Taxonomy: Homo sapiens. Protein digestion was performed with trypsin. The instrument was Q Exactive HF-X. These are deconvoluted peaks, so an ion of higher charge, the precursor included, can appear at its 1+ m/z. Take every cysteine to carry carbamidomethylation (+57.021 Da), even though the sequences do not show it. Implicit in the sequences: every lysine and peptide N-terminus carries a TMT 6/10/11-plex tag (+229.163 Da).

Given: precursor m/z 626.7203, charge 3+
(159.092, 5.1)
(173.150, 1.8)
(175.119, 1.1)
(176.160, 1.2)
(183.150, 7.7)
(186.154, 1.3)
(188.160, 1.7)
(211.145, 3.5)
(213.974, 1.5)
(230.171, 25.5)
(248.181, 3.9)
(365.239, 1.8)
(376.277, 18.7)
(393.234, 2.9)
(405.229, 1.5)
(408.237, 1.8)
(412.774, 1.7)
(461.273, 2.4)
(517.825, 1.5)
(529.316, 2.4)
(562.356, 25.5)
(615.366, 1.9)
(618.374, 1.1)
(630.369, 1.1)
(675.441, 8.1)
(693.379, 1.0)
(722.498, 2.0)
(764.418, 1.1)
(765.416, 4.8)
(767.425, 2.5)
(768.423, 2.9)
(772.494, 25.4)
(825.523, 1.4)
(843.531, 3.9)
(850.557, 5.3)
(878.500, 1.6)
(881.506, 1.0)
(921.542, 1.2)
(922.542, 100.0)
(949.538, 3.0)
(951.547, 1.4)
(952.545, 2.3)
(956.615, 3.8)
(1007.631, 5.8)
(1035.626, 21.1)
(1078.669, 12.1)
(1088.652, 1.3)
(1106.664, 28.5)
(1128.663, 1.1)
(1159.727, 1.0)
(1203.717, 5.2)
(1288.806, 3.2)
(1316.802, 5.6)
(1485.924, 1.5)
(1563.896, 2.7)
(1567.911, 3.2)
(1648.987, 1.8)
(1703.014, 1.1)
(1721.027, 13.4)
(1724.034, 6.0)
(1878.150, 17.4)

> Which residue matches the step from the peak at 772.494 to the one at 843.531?
Subtraction gives 71.037, which matches the residue mass of alanine (A) (71.037).

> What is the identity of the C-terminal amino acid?
Residue: lysine (K).

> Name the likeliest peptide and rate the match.
* YKGDLAPLWK (99%)

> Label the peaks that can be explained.
m/z 922.542: b4
m/z 1106.664: b6
m/z 230.171: intact tag
m/z 562.356: y2
m/z 772.494: y4
m/z 1035.626: b5
m/z 376.277: y1
m/z 1878.150: precursor
m/z 1078.669: a6
m/z 675.441: y3
m/z 183.150: internal-PL-CO
m/z 1007.631: a5
m/z 1316.802: b8
m/z 1203.717: b7
m/z 159.092: immonium W
m/z 843.531: y5
m/z 956.615: y6
m/z 211.145: internal-PL
m/z 1288.806: a8
m/z 393.234: b1
m/z 722.498: a2
m/z 365.239: a1
m/z 1485.924: y9
m/z 1088.652: b6-H2O
m/z 1128.663: y8